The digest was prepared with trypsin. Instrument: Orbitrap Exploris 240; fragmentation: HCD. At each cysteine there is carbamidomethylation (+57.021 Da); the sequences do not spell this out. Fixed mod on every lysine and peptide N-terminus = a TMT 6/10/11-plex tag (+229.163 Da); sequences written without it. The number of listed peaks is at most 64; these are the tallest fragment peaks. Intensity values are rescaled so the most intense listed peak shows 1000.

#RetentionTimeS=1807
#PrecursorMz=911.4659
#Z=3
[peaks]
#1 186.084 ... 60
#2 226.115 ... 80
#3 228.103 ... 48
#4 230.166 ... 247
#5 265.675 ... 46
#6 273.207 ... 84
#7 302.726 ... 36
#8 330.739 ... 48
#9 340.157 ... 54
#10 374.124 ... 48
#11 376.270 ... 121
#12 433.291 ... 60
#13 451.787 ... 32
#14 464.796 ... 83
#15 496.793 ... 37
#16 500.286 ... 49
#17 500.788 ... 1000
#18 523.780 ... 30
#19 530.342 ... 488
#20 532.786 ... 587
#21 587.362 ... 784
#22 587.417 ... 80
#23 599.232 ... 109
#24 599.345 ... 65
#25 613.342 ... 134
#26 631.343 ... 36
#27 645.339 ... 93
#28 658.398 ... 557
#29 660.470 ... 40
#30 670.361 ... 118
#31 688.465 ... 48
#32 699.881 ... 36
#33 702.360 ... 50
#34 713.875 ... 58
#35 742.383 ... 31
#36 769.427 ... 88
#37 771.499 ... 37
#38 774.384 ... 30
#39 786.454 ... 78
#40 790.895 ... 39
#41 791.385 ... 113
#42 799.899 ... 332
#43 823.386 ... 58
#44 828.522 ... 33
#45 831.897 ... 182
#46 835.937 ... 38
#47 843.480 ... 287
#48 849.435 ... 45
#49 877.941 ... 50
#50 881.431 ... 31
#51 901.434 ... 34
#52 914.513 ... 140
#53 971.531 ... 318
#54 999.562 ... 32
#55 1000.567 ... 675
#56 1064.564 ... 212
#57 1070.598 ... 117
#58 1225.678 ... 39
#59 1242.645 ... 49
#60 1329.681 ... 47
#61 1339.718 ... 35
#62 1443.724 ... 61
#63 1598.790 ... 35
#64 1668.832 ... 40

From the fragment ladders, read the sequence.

The neutral mass of the precursor (m/z 911.4659, 3+) is 2731.376 Da.

y ions, from the C-terminus, starting at water plus a proton (19.018):
y1 376.270: +357.252 = K(+229.16)
y2 433.291: +57.021 = G
y3 530.342: +97.051 = P
y4 587.362: +57.020 = G
y5 658.398: +71.036 = A
y6 786.454: +128.056 = Q
y7 843.480: +57.026 = G
y8 914.513: +71.033 = A
y9 971.531: +57.018 = G
y10 1070.598: +99.067 = V
y12 1242.645: +172.047 = a gap that may be D + G (this step gives no order)
y13 1329.681: +87.036 = S
y14 1443.724: +114.043 = N
y16 1668.832: +225.108 = a gap that may be P + Q (this step gives no order)
Last y ion to whole peptide (MH+): 1063.55 = a gap, not read here

Starting from a proton (1.007), the b series reads from the N-terminus:
b1 587.417: +586.410 = K(+229.16) with the terminal +229.16
b2 688.465: +101.048 = T
b? 1064.564: +376.099 = a gap, not read here

The steps fix KT<376.099><225.108>NS<172.047>VGAGQAGPGK, where a mass stands for residues that they leave open.

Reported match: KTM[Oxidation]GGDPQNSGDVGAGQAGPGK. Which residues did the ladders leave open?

M[Oxidation]GGD weighs 376.105, for the gap of 376.099.
PQ weighs 225.111, for the gap of 225.108.
GD weighs 172.048, for the gap of 172.047.
Whole peptide: calculated 2731.417 Da, measured 2731.376.

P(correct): 0.99
Marked peaks: GQ internal at 186.08 | PQ internal at 226.12 | intact tag at 230.17 | y3++ at 265.68 | PQN internal at 340.16 | NSGD internal at 374.12 | y1 at 376.27 | y2 at 433.29 | b6-H2O++ at 523.78 | y3 at 530.34 | b6++ at 532.79 | y4 at 587.36 | b1 at 587.42 | PQNSGD internal at 599.23 | b8++ at 645.34 | y5 at 658.40 | a2 at 660.47 | b2 at 688.47 | b9++ at 702.36 | y6-NH3 at 769.43 | b3-CH4SO at 771.50 | b11++ at 774.38 | y6 at 786.45 | b12-NH3++ at 823.39 | b4-CH4SO at 828.52 | b12++ at 831.90 | y7 at 843.48 | b13++ at 881.43 | b14-NH3++ at 901.43 | y8 at 914.51 | y9 at 971.53 | b6-CH4SO at 1000.57 | b6 at 1064.56 | y10 at 1070.60 | b8-CH4SO at 1225.68 | y12 at 1242.65 | y13 at 1329.68 | b9-CH4SO at 1339.72 | y14 at 1443.72 | b12-CH4SO at 1598.79 | y16 at 1668.83